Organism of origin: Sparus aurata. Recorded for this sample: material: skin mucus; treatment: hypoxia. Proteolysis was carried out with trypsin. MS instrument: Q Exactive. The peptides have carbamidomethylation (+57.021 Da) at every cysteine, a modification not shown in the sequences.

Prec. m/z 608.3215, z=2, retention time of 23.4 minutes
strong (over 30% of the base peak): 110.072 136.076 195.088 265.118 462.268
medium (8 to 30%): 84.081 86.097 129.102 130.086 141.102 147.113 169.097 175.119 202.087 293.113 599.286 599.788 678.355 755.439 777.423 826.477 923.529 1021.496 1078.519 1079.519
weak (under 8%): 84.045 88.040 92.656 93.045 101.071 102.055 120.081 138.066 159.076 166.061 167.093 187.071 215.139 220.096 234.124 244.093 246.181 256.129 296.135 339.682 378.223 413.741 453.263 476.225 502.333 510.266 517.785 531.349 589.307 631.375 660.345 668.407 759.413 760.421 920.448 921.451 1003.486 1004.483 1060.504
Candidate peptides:
  YEPASHTLAVK (high, 99%)
Modified residues: none
Elemental formula: C55H86N14O17
Calculated monoisotopic mass: 1214.6295 Da
Precursor error: -0.9 ppm
Share of listed intensity explained: 64%
Bonds covered: 7 of 10
Organism: Sparus aurata
Precursor neutral mass: 1214.628 Da
Order not shown by the fragments: Y1-E2, T7-A9
What each peak is: 110.072 (immonium H); 136.076 (immonium Y); 265.118 (a2); 462.268 (y9++); 147.113 (y1); 923.529 (y9); 293.113 (b2); 129.102 (y1-H2O); 84.081 (immonium K-NH3); 755.439 (y7); 130.086 (y1-NH3); 169.097 (PA internal); 86.097 (immonium L/I); 141.102 (PA-CO internal); 826.477 (y8); 102.055 (immonium E); 668.407 (y6); 453.263 (y9-H2O++); 246.181 (y2); 84.045 (immonium E-H2O); 531.349 (y5); 378.223 (y7++); 517.785 (y10-H2O++); 413.741 (y8++); 159.076 (AS internal); 256.129 (PAS internal); 215.139 (TL internal)
Probably co-isolated: HGTCEETLIR (2+), giving 175.119 (y1); 195.088 (b2); 296.135 (b3); 502.333 (y4); 631.375 (y5); 760.421 (y6); 920.448 (y7); 1021.496 (y8); 1078.519 (y9)